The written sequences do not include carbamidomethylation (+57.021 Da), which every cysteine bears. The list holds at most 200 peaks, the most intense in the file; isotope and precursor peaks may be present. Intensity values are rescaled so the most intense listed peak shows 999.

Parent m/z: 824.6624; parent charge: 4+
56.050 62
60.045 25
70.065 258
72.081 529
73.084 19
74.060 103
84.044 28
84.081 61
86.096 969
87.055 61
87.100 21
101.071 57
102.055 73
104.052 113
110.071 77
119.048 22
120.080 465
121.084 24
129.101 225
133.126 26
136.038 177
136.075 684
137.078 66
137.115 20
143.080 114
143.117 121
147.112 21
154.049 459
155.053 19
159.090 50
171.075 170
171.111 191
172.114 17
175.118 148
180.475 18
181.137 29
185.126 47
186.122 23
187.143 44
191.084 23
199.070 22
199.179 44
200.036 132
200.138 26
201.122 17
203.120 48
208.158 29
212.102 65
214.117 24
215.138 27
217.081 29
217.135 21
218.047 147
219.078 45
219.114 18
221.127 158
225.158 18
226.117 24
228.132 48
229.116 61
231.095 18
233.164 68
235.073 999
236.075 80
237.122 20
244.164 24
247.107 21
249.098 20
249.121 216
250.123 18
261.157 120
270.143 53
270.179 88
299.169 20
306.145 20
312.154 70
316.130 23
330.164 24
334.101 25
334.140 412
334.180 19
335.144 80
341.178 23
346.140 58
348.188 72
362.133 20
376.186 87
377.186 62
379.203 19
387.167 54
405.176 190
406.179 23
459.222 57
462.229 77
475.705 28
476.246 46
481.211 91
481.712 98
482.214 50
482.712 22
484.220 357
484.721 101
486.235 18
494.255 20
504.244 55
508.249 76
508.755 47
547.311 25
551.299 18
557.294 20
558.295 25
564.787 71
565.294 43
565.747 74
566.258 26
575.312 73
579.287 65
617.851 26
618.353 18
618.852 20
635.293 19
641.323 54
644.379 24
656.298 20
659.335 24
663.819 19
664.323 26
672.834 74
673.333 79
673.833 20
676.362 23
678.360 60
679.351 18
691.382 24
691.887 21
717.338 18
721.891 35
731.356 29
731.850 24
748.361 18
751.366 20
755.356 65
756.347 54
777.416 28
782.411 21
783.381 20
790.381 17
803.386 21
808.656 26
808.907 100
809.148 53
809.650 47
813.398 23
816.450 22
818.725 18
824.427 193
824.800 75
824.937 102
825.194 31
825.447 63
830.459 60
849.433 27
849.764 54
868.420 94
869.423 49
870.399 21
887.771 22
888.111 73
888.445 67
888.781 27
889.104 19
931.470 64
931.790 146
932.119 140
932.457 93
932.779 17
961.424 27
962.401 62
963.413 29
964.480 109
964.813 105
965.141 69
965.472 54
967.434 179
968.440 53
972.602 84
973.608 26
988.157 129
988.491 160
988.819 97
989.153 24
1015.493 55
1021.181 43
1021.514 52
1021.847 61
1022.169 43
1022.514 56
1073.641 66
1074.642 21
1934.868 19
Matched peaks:
175.12: y1
644.38: y5
830.46: y6
617.85: y9^2+
691.38: y10^2+
849.43: y21^3+
887.77: y22^3+
964.48: y24^3+
988.16: y25^3+
1021.18: y26^3+
235.07: b2
334.14: b3
405.18: b4
504.24: b5
635.29: b6
755.36: b15^2+
200.14: y3-NH3^2+
171.08: b2-CH4SO
270.14: b3-CH4SO
316.13: b3-H2O
341.18: b4-CH4SO
387.17: b4-H2O
486.24: b5-H2O
60.05: a1
306.15: a3
808.66: prec-CH4SO^4+
143.12: int VA-CO
171.11: int VA
186.12: int GK
199.07: int DT-H2O
217.08: int DT
219.11: int M[+15.9949]V-CO
228.13: int NI
247.11: int M[+15.9949]V
270.18: int VAV
346.14: int VMD
72.08: immonium V
74.06: immonium T
84.04: immonium E-H2O
84.08: immonium K-NH3
86.10: immonium L/I
87.06: immonium N
102.06: immonium E
104.05: immonium M
120.08: immonium F
136.08: immonium Y
159.09: immonium W
73.08: immonium V 13C
87.10: immonium L/I 13C
121.08: immonium F 13C
137.08: immonium Y 13C
172.11: int VA 13C
236.08: b2 13C
335.14: b3 13C
406.18: b4 13C
618.35: y9^2+ 13C
618.85: y9^2+ 13C2
691.89: y10^2+ 13C
849.76: y21^3+ 13C
964.81: y24^3+ 13C
965.14: y24^3+ 13C2
965.47: y24^3+ 13C3
988.49: y25^3+ 13C
988.82: y25^3+ 13C2
989.15: y25^3+ 13C3
1021.51: y26^3+ 13C
1021.85: y26^3+ 13C2
Rank 1: SM[+15.9949]VAVMDSDTTGKLGFEEFKYLWNNIKR
How sure: 90%
Not ruled out: none
Modifications: oxidation on M2
Formula: C147H227N37O45S2
Mass error: +4.6 ppm
Bonds covered: 12 of 27
Protein: Calpain small subunit 1 (CAPNS1, P04632)
Species: Homo sapiens
Neutral mass: 3294.620 Da
Residues the ladder does not order: S1-M2, S8-G15, F16-E18, K20-L22, N24-K27

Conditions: This one is from Homo sapiens. Conditions of this sample: strain: U2OS; material: cells; method: SILAC labelling, Q Exactive. Protein cleavage by trypsin. The method of fragmentation was HCD.